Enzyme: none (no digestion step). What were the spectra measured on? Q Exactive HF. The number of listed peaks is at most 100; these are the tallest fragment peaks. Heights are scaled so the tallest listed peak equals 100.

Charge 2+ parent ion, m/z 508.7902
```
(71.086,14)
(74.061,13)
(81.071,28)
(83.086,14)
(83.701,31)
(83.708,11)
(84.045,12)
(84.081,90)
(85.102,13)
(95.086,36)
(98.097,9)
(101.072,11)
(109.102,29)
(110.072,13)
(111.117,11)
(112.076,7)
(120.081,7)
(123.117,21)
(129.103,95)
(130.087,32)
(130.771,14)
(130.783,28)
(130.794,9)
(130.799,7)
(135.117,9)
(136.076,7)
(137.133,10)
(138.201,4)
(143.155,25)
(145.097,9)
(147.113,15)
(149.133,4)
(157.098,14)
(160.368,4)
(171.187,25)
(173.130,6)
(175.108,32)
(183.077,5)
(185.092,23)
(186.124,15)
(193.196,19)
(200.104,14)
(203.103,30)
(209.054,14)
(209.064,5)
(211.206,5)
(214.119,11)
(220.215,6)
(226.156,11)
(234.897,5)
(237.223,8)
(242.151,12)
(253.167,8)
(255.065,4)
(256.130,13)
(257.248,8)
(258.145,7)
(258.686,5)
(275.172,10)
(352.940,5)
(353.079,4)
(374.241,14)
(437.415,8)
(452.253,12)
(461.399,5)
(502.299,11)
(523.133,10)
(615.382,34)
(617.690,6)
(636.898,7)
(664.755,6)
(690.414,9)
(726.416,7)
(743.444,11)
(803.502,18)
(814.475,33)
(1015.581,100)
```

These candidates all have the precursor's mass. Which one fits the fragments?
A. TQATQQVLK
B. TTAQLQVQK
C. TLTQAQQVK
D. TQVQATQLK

B, sequence TTAQLQVQK. Compare the matched b and y ions: 2 for A, 8 for B, 3 for C and 1 for D.

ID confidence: firm
Peaks accounted for: y1+ +K at 147.11 | y2+ +Q at 275.17 | y3+ +V at 374.24 | y4+ +Q at 502.30 | y5+ +L at 615.38 | y6+ +Q at 743.44 | y7+ +A at 814.48 | b2+ +TT at 203.10 | y1-H2O+ at 129.10 | y1-NH3+ at 130.09 | y2-NH3+ at 258.15 | y6-NH3+ at 726.42 | b2-H2O+ at 185.09 | b3-H2O+ at 256.13 | a1+ at 74.06 | a2+ at 175.11 | imm. Q-NH3 at 84.05 | imm. K-NH3 at 84.08 | imm. Q at 101.07